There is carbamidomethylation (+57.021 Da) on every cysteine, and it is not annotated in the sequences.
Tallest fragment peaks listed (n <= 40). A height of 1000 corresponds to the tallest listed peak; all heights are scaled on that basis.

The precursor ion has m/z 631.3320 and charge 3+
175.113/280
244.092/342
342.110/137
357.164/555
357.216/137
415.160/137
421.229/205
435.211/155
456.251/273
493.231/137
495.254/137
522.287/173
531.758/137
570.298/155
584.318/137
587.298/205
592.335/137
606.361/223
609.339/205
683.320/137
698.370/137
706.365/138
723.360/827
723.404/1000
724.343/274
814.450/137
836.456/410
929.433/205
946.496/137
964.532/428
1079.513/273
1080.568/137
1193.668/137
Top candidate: DQLVMLLDQINSTFVR [fairly high]
Modifications: none
Calculated mass: 1890.9873 Da
Explained intensity: 28%
Protein's organism: Homo sapiens
Order taken from the database: D1-Q2, L3-V4, L6-D8, I10-N11, S12-R16
Assigned peaks: {"609.34": "y5", "836.46": "y7", "964.53": "y8", "244.09": "b2", "456.25": "b4", "587.30": "b5", "706.37": "y6-NH3", "946.50": "y8-H2O", "531.76": "y9-NH3++"}

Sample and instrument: The origin of the sample is Homo sapiens. Recorded for this sample: strain: 201B7 induced pluripotent stem cell line (passage 32); material: cell lysate tryptic digest. Digestion: trypsin. The data come from TripleTOF 5600.